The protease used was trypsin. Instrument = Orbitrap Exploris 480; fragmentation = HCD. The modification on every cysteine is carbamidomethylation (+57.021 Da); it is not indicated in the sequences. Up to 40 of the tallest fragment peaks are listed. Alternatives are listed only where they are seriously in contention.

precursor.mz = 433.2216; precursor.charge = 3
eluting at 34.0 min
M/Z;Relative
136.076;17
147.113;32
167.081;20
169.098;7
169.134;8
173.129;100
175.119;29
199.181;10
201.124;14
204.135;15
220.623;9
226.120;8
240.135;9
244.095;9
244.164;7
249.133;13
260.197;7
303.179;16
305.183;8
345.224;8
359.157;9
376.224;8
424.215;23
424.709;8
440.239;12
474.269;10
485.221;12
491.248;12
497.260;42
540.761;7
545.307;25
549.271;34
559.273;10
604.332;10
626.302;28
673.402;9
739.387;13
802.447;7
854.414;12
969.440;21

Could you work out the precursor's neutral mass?
First m/z − 1.00728, then × 3: 1296.643 Da.

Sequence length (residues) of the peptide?
It contains 11 residues.

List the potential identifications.
SIKDDLEGHQR (99%)

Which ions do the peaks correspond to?
175.12 -> y1, 303.18 -> y2, 440.24 -> y3, 220.62 -> y3 2+, 497.26 -> y4, 249.13 -> y4 2+, 626.30 -> y5, 739.39 -> y6, 854.41 -> y7, 969.44 -> y8, 485.22 -> y8 2+, 549.27 -> y9 2+, 201.12 -> b2, 559.27 -> b5, 540.76 -> y9-NH3 2+, 173.13 -> a2, 359.16 -> KDD internal
Further peaks fit a co-eluting peptide: ILKNEAEEEKAEVAR [z=4] - 345.22 -> y3, 474.27 -> y4, 545.31 -> y5, 673.40 -> y6, 802.45 -> y7